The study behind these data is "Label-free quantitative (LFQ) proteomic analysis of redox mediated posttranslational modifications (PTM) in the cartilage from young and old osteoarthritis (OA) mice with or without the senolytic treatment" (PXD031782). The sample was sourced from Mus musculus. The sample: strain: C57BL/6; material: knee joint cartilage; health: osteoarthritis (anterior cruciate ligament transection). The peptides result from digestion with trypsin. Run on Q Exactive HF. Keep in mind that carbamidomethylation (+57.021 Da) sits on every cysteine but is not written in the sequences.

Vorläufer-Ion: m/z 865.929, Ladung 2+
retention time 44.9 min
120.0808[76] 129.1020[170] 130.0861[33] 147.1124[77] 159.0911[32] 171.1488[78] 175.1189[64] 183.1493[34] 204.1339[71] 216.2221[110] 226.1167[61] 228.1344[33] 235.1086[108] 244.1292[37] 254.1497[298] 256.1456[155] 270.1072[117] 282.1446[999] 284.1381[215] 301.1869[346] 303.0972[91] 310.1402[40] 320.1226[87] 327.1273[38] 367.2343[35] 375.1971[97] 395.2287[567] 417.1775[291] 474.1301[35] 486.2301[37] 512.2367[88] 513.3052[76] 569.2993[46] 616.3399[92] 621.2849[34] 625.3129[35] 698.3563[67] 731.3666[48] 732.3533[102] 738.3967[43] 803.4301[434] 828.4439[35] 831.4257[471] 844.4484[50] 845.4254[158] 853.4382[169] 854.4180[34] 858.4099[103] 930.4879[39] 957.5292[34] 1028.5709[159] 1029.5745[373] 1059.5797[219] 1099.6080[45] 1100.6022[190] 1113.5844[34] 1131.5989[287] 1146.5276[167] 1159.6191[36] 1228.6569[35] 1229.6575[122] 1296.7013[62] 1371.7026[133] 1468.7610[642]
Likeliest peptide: DFPPDTTLLDLQNNK
Confidence: confident
Lower-ranked matches: none close
Mods: none; Elemental formula: C76H119N19O27; Calculated mass: 1729.8523 Da; Share of listed intensity explained: 18%; Cleavages seen: 9 of 14; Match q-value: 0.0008; Species: Mus musculus
Peak identities:
y1: 147.1124
y3: 375.1971
y5: 616.3399
y6: 731.3666
y7: 844.4484
y8: 957.5292
y10: 1159.6191
y12: 1371.7026
y13: 1468.7610
y1-H2O: 129.1020
y1-NH3: 130.0861
y2-NH3: 244.1292
y4-NH3: 486.2301
a2: 235.1086
imm(F): 120.0808